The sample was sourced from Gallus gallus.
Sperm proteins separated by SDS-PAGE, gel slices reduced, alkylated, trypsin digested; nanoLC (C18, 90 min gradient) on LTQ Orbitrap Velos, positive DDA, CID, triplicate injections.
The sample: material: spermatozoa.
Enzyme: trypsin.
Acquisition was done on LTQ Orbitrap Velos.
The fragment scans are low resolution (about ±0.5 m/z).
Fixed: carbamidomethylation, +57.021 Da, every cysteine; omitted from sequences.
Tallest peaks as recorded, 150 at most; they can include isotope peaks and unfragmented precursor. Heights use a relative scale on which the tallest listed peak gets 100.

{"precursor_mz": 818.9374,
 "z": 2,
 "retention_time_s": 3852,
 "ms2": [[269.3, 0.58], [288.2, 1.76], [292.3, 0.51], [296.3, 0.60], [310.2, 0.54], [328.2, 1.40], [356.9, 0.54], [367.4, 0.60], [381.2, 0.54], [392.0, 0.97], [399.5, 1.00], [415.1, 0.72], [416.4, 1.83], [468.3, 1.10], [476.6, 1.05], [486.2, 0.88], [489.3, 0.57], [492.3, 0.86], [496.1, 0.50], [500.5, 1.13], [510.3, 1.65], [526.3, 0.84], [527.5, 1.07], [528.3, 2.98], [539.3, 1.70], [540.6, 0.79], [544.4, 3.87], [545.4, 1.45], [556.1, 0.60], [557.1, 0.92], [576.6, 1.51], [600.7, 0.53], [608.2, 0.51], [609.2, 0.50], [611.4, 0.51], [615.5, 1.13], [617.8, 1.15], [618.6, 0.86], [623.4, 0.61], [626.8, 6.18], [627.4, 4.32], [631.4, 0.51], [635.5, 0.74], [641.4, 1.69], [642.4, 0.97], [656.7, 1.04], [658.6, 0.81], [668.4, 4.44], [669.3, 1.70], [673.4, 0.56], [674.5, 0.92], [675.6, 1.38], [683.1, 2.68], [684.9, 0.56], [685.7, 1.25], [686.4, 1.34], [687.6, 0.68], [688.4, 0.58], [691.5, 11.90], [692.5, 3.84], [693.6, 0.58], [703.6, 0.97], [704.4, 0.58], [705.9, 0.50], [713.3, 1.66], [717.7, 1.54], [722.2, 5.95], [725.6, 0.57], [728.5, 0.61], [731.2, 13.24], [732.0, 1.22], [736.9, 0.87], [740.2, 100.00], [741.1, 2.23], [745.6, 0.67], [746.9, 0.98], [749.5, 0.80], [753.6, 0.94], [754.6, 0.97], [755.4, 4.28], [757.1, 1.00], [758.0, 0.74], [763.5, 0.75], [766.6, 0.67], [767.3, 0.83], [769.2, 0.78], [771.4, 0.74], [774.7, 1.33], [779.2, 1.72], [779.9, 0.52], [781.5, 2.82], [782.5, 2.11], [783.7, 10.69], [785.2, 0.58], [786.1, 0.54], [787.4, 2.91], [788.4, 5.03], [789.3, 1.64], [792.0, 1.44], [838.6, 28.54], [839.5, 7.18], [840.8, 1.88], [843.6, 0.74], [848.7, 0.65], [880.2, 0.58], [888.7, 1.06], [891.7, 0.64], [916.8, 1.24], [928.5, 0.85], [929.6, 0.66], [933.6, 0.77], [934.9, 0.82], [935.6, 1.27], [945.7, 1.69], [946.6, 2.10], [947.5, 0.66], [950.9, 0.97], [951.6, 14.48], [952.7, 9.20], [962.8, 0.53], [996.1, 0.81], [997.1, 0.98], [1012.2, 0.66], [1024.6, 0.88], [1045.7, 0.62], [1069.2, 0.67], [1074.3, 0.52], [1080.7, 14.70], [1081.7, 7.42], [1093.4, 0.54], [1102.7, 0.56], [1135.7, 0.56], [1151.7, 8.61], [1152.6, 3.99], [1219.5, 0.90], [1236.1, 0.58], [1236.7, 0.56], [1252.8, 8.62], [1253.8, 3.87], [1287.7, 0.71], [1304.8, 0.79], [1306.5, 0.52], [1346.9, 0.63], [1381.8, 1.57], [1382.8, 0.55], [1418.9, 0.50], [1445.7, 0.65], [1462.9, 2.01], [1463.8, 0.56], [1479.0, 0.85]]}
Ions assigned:
y4: 544.4
y4 M+1: 545.4
y10²⁺: 626.8
b7-H2O: 668.4
b7-H2O M+1: 669.3
y5: 691.5
y5 M+1: 692.5
y12-H2O²⁺: 731.2
y12²⁺: 740.2
b8-H2O: 781.5
y13²⁺: 783.7
y6: 838.6
y6 M+1: 839.5
b9: 946.6
b9 M+1: 947.5
y7: 951.6
y7 M+1: 952.7
y8: 1080.7
y8 M+1: 1081.7
y9: 1151.7
y9 M+1: 1152.6
y10: 1252.8
y10 M+1: 1253.8
b13: 1462.9
b13 M+1: 1463.8
Best match: ASPETAEIFFQKLR - 99%
Mods: none | Mass error: -1.1 ppm | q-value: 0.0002 | Neutral mass: 1635.860 Da